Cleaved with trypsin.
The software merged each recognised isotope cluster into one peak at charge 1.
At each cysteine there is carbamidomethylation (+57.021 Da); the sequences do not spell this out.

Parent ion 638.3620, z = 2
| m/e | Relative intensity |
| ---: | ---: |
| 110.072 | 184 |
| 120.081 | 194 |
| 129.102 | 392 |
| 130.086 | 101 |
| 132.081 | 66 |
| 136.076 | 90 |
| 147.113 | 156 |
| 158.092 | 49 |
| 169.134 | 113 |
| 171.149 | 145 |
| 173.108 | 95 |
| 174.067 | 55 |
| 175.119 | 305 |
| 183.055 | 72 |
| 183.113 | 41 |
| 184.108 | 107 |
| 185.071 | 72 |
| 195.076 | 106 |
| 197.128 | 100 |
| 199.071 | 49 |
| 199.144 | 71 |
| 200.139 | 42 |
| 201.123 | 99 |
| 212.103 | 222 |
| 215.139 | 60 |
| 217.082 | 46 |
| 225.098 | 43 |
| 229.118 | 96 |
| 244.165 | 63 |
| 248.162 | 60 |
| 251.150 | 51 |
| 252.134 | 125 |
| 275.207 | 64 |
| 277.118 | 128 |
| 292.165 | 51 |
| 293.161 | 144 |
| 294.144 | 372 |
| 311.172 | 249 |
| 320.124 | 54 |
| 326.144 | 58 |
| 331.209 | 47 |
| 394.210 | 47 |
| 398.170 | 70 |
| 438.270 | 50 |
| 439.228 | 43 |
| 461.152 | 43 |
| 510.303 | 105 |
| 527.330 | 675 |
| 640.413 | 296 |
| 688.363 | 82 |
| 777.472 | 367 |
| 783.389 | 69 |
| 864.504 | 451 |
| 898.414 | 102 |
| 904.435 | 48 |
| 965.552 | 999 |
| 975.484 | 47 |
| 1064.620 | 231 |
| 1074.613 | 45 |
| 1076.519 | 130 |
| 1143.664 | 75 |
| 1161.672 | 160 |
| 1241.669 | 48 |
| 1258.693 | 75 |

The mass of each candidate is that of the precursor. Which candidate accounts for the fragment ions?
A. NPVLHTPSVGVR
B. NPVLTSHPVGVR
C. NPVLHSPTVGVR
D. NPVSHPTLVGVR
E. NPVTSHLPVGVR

The answer is E, NPVTSHLPVGVR. Matched ions (b and y): 7 for A, 8 for B, 7 for C, 7 for D and 11 for E.

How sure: 0.99
Fragment ions:
* 965.552 = y9
* 527.330 = y5
* 864.504 = y8
* 294.144 = b3-NH3
* 777.472 = y7
* 175.119 = y1
* 640.413 = y6
* 311.172 = b3
* 1064.620 = y10
* 212.103 = b2
* 110.072 = H immonium
* 1161.672 = y11
* 293.161 = b3-H2O
* 169.134 = int PV-CO
* 184.108 = a2
* 195.076 = b2-NH3
* 510.303 = y5-NH3
* 197.128 = int PV
* 201.123 = int VT
* 1143.664 = y11-H2O
* 326.144 = int TSH
* 251.150 = int HL
* 158.092 = y1-NH3
* 331.209 = y3
* 394.210 = b4-H2O
* 439.228 = int TSHL
* 225.098 = int SH
* 183.113 = int VT-H2O